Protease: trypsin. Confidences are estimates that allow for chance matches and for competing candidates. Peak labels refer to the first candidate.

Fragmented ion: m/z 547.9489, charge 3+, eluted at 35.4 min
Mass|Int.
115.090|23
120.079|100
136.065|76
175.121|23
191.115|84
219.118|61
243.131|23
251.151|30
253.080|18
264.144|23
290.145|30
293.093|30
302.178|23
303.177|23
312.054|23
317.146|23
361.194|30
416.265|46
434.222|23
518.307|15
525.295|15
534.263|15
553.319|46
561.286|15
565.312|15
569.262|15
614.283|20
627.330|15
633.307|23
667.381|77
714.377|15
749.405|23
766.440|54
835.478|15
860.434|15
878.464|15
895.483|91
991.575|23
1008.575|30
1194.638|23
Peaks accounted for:
120.079  imm(F)
175.121  y1
191.115  a2
219.118  b2
251.151  internal HL
290.145  b3
303.177  y2
361.194  b4
416.265  y3
553.319  y4
667.381  y5
749.405  y6-NH3
766.440  y6
878.464  y7-NH3
895.483  y7
991.575  y8-NH3
1008.575  y8
1194.638  y10
Best match: AFAASGELEVNHLQR, 99%
PTMs: none
Calculated mass: 1640.8271 Da
Mass error: -1.3 ppm
Intensity explained: 63%
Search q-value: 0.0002